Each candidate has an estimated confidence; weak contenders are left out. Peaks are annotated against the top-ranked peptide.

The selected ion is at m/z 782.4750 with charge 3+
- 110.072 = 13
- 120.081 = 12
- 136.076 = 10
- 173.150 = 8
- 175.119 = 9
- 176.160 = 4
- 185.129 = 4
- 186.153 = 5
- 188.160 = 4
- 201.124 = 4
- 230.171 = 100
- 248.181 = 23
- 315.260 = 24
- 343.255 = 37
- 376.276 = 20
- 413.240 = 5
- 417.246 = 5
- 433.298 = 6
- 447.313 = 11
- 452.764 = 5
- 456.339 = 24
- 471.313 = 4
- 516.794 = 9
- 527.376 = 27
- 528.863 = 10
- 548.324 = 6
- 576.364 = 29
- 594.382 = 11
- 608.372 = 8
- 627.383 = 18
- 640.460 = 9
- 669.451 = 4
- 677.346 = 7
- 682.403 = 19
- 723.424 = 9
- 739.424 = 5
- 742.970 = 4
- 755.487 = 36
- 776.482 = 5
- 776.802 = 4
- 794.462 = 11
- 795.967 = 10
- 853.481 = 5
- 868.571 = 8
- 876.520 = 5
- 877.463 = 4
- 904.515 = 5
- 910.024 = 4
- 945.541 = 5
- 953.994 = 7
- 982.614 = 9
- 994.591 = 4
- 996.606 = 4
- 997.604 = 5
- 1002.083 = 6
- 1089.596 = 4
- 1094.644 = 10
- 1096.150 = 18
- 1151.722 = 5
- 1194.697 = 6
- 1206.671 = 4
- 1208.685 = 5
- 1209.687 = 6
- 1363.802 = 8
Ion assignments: [(376.276, "y1+ +K(+229.16)"), (447.313, "y2+ +A"), (594.382, "y3+ +F"), (723.424, "y4+ +E"), (794.462, "y5+ +A"), (1151.722, "y6+ +K(+229.16)"), (576.364, "y6++"), (1363.802, "y8+ +PD"), (682.403, "y8++"), (739.424, "y9++ +N"), (795.967, "y10++ +I"), (853.481, "y11++ +D"), (910.024, "y12++ +I"), (945.541, "y13++ +A"), (1002.083, "y14++ +L"), (343.255, "b1+ +(+229.16)-I"), (456.339, "b2+ +L"), (527.376, "b3+ +A"), (640.460, "b4+ +I"), (755.487, "b5+ +D"), (868.571, "b6+ +I"), (982.614, "b7+ +N"), (1194.697, "b9+ +PD"), (776.482, "b10++ +K(+229.16)"), (876.520, "b12++ +AE"), (315.260, "a1+"), (776.802, "precursor-NH3+++"), (185.129, "internal LA"), (413.240, "internal LAID"), (120.081, "imm. F"), (230.171, "tag ion")]
Top hit: (+229.16)-ILAIDINPDK(+229.16)AEFAK(+229.16) 99%
PTMs: a TMT 6/10/11-plex tag on the N-terminus, a TMT 6/10/11-plex tag on K10 and a TMT 6/10/11-plex tag on K15
Formula: C100[13C]12H184N21[15N]3O29
Calculated monoisotopic mass: 2344.3975 Da
Mass error: +2.4 ppm
Backbone bonds with an ion: 13 of 14
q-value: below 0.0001

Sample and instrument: The sample material stems from Synechococcus elongatus PCC 7942 = FACHB-805. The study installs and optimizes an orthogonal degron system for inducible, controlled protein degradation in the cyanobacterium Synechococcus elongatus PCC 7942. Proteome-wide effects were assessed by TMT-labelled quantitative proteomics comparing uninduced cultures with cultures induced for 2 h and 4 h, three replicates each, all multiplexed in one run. The proteins had been digested by trypsin.